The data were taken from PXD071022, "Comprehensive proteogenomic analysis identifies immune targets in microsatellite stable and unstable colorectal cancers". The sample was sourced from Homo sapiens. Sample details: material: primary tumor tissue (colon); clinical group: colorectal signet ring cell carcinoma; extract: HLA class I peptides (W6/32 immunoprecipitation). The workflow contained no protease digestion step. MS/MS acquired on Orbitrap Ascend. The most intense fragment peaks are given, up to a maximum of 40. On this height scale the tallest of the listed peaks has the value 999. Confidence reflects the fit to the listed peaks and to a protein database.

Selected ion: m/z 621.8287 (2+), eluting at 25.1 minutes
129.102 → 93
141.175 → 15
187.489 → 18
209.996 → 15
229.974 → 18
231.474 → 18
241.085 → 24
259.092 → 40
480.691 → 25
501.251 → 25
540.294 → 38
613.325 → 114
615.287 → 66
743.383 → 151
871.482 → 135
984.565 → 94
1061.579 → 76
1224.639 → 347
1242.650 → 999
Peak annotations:
241.09	b2-H2O
259.09	b2
501.25	y3
613.33	parent-NH3 2+
615.29	y4
743.38	y5
871.48	y6
984.57	y7
1061.58	b8
1242.65	parent
First choice: EEIKKNYRY [very strong, 99%]
Modified residues: none; Calculated mass: 1241.6404 Da; Matched intensity: 75%; Bonds covered: 6 of 8; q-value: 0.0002; Protein match: Centrosomal protein of 41 kDa (CEP41, Q9BYV8); Species: Homo sapiens; Observed mass: 1241.643 Da; Residues the ladder does not order: Y7-R8